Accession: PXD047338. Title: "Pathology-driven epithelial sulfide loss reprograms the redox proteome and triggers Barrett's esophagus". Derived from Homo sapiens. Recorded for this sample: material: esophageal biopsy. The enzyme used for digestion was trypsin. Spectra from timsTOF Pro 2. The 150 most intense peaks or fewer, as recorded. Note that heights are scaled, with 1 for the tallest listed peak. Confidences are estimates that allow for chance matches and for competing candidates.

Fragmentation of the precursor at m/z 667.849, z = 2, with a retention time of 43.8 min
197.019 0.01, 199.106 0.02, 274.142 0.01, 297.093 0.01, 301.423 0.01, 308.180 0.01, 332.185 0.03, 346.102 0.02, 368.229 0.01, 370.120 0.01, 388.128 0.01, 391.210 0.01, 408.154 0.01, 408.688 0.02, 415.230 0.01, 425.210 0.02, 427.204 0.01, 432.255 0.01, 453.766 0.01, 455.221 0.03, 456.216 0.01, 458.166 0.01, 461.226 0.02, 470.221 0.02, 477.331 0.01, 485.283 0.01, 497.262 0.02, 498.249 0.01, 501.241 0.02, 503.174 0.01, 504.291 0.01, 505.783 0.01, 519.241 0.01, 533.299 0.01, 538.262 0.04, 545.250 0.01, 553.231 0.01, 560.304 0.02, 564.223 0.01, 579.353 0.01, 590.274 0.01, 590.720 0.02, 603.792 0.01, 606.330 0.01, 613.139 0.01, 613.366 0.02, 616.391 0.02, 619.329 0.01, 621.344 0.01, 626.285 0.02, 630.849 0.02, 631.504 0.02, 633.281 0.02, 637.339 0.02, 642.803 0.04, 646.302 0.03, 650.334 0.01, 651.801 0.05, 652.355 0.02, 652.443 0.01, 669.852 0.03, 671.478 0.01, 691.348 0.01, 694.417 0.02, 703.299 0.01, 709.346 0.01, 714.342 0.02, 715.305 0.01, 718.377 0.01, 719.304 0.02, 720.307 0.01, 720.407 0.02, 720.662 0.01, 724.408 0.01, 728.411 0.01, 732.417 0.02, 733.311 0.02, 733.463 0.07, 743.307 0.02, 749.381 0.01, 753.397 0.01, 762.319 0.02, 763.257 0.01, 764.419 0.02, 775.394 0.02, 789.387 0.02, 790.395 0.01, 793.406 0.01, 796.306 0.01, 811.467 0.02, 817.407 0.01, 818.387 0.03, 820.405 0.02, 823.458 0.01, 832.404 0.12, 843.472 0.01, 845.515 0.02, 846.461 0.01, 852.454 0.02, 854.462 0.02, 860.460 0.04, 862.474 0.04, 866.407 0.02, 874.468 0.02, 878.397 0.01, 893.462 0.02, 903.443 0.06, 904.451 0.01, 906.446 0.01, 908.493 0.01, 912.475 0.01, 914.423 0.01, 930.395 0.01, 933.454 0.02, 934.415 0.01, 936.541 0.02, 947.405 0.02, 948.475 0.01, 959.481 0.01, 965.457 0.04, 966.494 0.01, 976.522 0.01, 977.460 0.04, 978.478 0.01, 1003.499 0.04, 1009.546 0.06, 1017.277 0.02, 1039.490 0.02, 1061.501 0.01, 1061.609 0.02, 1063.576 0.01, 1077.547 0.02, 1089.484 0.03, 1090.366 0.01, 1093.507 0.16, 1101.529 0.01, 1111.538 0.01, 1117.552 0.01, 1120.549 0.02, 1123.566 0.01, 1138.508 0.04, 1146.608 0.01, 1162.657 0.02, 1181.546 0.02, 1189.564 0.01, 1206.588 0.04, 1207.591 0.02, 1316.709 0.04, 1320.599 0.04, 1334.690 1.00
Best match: KIW[Trp->Kynurenin]ALEEENAK
How sure: fairly confident, 90%
Monoisotopic mass: 1333.6878 Da; Bond coverage: 9 of 10; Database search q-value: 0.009; Protein's organism: Homo sapiens; Measured neutral mass: 1333.683 Da; Order taken from the database: A10-K11
Ions assigned: y3 332.185 | b3-NH3 415.230 | b3 432.255 | y4 461.226 | b4-H2O 485.283 | y9-H2O++ 538.262 | y5 590.274 | y10++ 603.792 | b5 616.391 | y6 719.304 | y6 iso1 720.307 | y7 832.404 | a7 846.461 | b7 874.468 | y8 903.443 | y8 iso1 904.451 | b8 1003.499 | y9 1093.507 | b9 1117.552 | y10-NH3 1189.564 | y10 1206.588 | y10 iso1 1207.591 | p 1334.690